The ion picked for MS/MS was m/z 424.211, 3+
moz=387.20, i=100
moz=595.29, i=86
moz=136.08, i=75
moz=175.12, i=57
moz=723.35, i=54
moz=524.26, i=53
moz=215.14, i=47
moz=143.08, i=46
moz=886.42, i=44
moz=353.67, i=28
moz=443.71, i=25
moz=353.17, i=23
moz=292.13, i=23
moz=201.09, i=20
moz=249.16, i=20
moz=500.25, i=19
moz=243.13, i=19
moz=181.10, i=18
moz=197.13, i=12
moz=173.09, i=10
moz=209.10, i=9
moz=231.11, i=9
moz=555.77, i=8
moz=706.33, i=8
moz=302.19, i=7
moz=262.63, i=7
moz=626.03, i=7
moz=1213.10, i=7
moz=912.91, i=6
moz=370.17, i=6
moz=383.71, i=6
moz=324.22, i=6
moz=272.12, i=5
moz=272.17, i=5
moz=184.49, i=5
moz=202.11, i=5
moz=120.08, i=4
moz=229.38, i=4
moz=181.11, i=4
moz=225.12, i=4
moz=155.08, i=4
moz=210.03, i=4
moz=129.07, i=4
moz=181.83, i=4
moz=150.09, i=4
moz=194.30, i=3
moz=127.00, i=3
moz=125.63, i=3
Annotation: y1 = 175.12, y3 = 387.20, y4 = 524.26, y4²⁺ = 262.63, y5 = 595.29, y6 = 723.35, y7 = 886.42, y7²⁺ = 443.71, y8²⁺ = 500.25, b2 = 143.08, b3 = 272.12, y3-NH3 = 370.17, y6-NH3 = 706.33, y6-H2O²⁺ = 353.17, y6-NH3²⁺ = 353.67, y9-H2O²⁺ = 555.77, internal AE-CO = 173.09, internal AH-CO = 181.11, internal AE = 201.09, internal AH = 209.10, internal EL-CO = 215.14, internal EL-H2O = 225.12, internal EL = 243.13, internal YQ = 292.13, imm Y = 136.08
ID: AAELYQAHPDR (99%)
PTMs: none; Elemental formula: C55H83N17O18; Theoretical neutral mass: 1269.6102 Da; Intensity explained: 84%; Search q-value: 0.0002; From protein: peptidylprolyl isomerase (THSYN_28850, A0A2K8UG46); Taxon: Candidatus Thiodictyon; Measured neutral mass: 1269.611 Da; Residues whose order the peaks leave open: P9-D10

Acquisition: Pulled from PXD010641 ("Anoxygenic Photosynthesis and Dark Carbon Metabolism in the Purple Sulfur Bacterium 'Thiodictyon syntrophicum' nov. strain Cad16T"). The sample is from Candidatus Thiodictyon syntrophicum str. Cad16. The sample: strain: Cad16T; genome: GCA_002813775.1; material: cells from in situ dialysis bag culture; medium: autotrophic Pfennig's medium II; setting: Lake Cadagno chemocline, in situ. The proteins underwent trypsin digestion. Spectra were acquired by HCD fragmentation; the instrument was Q Exactive.